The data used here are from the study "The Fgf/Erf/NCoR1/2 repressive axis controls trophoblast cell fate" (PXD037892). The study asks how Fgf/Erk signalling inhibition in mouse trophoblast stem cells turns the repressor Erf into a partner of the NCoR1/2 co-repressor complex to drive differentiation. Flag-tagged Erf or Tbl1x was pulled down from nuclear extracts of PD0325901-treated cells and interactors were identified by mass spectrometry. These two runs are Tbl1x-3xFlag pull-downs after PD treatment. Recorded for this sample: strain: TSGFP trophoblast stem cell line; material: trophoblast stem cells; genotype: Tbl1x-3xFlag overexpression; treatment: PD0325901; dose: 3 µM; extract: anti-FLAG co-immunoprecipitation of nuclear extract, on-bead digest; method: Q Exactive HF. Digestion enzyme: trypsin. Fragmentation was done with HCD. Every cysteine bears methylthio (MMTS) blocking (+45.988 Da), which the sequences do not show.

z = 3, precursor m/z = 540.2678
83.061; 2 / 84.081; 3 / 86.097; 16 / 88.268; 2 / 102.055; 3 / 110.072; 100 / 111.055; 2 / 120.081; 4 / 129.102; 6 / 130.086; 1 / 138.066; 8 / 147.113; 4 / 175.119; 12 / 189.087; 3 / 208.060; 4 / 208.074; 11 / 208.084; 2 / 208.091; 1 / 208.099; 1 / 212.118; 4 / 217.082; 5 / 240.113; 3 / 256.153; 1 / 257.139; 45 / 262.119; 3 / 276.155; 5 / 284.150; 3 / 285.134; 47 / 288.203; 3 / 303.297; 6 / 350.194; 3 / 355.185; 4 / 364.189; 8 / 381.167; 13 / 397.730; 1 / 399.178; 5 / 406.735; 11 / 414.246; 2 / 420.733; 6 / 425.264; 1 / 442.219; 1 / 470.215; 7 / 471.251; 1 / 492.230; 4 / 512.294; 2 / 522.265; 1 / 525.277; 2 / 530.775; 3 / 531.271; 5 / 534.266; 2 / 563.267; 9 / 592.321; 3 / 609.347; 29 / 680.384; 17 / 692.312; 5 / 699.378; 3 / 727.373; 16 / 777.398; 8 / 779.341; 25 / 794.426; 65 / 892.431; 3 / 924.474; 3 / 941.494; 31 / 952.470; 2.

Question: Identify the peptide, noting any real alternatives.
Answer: {"RKEPSEISEASEEK": "confident, 99%"}

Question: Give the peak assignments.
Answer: 84.081 is immonium K-NH3 | 86.097 is immonium L/I | 102.055 is immonium E | 129.102 is y1-H2O | 130.086 is y1-NH3 | 147.113 is y1 | 256.153 is b4++ | 276.155 is y2 | 355.185 is b6-H2O++ | 364.189 is b6++ | 381.167 is y7-H2O++ | 414.246 is b3 | 420.733 is b7++ | 492.230 is y4 | 534.266 is prec-H2O+++ | 563.267 is y5 | 692.312 is y6 | 699.378 is a6 | 727.373 is b6 | 779.341 is y7 | 892.431 is y8
Further peaks fit a co-eluting peptide: HFNAPSHIR, 2+, precursor 539.78. Ions: 175.119 is y1 | 285.134 is b2 | 288.203 is y2 | 399.178 is b3 | 425.264 is y3 | 470.215 is b4 | 512.294 is y4 | 609.347 is y5 | 680.384 is y6 | 794.426 is y7 | 941.494 is y8